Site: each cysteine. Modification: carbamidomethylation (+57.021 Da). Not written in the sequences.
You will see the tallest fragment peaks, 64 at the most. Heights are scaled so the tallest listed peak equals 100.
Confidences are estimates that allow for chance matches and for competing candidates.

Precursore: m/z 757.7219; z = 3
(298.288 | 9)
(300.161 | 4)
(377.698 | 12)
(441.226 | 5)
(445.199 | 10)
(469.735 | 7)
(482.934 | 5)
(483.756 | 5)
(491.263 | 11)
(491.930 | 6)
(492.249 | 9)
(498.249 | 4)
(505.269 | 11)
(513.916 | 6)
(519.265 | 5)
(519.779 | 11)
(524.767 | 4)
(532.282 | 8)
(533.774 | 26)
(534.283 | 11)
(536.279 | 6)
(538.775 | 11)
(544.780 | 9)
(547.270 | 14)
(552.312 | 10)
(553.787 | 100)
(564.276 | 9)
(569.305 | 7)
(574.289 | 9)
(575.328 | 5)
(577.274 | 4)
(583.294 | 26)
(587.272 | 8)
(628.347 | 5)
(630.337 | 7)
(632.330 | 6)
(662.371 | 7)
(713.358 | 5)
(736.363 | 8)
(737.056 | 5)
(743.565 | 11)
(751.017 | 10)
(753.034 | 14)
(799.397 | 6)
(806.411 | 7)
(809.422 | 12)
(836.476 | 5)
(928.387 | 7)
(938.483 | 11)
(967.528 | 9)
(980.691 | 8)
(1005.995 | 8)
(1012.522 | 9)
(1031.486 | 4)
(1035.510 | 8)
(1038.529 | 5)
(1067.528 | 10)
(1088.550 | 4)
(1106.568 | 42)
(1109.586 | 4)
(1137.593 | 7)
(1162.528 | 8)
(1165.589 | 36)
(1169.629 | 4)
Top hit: AGGPGLERAEAGVPAEFSIWTR [fairly confident]
Theoretical neutral mass: 2270.1444 Da
Precursor error: -0.2 ppm
Share of listed intensity explained: 45%
Cleavages seen: 6 of 21
Measured neutral mass: 2270.144 Da
Peaks accounted for: 575.328 y4 | 662.371 y5 | 1106.568 y9 | 553.787 y9 2+ | 809.422 b9 | 938.483 b10 | 469.735 b10 2+ | 533.774 b12 2+ | 1165.589 b13 | 583.294 b13 2+ | 1088.550 y9-H2O | 544.780 y9-H2O 2+ | 564.276 b7-H2O | 524.767 b12-H2O 2+ | 574.289 b13-H2O 2+

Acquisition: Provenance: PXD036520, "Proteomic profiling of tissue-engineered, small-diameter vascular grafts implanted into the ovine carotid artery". The sample was taken from Ovis aries. The protein sample was treated with trypsin for digestion. Note that the instrument was timsTOF Pro.